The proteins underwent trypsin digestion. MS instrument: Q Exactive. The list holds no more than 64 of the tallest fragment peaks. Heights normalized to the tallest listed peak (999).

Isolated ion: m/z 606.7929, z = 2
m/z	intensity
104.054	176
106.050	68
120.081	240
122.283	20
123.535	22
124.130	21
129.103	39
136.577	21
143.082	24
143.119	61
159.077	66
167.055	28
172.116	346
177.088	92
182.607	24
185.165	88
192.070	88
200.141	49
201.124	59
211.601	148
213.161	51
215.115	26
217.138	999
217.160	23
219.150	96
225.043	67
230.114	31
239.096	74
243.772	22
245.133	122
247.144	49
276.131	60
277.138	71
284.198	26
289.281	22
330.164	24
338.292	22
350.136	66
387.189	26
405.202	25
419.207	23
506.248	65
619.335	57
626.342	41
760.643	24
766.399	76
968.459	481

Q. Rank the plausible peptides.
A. MISDFLTEEK
Posterior probability: 99%
Other contenders: n/a

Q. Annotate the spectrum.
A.
a2	217.14
y8	968.46
immonium F	120.08
immonium M	104.05
b2	245.13
y6	766.40
SDF internal	350.14
y4	506.25
IS internal	201.12
y5	619.34
y1-H2O	129.10
y3-H2O	387.19
y3	405.20